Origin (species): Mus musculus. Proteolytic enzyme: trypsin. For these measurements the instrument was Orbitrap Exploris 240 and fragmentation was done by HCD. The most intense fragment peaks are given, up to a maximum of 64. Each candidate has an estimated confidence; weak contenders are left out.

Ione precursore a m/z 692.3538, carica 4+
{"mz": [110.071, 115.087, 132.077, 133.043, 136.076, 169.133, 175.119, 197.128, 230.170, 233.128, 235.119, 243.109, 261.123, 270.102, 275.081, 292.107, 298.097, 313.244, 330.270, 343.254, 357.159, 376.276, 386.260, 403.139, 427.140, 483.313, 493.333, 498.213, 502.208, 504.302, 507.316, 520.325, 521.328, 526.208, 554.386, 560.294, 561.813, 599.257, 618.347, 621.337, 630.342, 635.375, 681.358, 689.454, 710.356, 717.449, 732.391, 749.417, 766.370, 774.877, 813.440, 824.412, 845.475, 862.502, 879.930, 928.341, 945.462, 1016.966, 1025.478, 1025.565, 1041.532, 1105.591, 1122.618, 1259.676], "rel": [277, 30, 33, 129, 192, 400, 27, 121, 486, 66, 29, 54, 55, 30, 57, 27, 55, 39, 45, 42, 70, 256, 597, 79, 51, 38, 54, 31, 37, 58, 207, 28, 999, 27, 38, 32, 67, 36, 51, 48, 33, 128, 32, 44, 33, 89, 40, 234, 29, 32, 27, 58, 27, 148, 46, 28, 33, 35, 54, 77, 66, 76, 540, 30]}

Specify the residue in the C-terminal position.
It is lysine (K).

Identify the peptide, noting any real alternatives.
  YK[TMT6plex]PVC[Carbamidomethyl]NQVEC[Carbamidomethyl]HPYLNQMK[TMT6plex] (confident)

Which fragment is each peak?
376.276,y1+
507.316,y2+
635.375,y3+
749.417,y4+
862.502,y5+
1025.565,y6+
1122.618,y7+
561.813,y7++
1259.676,y8+
630.342,y8++
710.356,y9++
774.877,y10++
824.412,y11++
945.462,y13++
1025.478,y14++
521.328,b2+
717.449,b4+
560.294,b7++
618.347,y3-NH3+
732.391,y4-NH3+
845.475,y5-NH3+
1105.591,y7-NH3+
766.370,y10-NH3++
879.930,y12-NH3++
1016.966,y14-NH3++
504.302,b2-NH3+
493.333,a2+
689.454,a4+
169.133,internal PV-CO
197.128,internal PV
233.128,internal PY-CO
235.119,internal HP
243.109,internal NQ
261.123,internal PY
270.102,internal C[Carbamidomethyl]H-CO
275.081,internal C[Carbamidomethyl]N
298.097,internal C[Carbamidomethyl]H
357.159,internal PVC[Carbamidomethyl]
403.139,internal C[Carbamidomethyl]NQ
427.140,internal EC[Carbamidomethyl]H
502.208,internal VC[Carbamidomethyl]NQ
526.208,internal VEC[Carbamidomethyl]H
554.386,internal K[TMT6plex]PV
599.257,internal PVC[Carbamidomethyl]NQ
110.071,imm H
133.043,imm C(cam)
136.076,imm Y
230.170,cleaved tag

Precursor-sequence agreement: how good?
The calculated value is m/z 692.3537, and the resulting error is +0.1 ppm.

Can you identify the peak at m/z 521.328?
The ion observed at m/z 521.328 is b2+. It represents the first 2 residues (YK), charge 1+.

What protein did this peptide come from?
Aldo-keto reductase family 1 member C21 (Akr1c21, Q91WR5), residues 184 to 201.

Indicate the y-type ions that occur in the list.
y1, y2, y3, y4, y5, y6, y7, y8, y9, y10, y11, y13 and y14.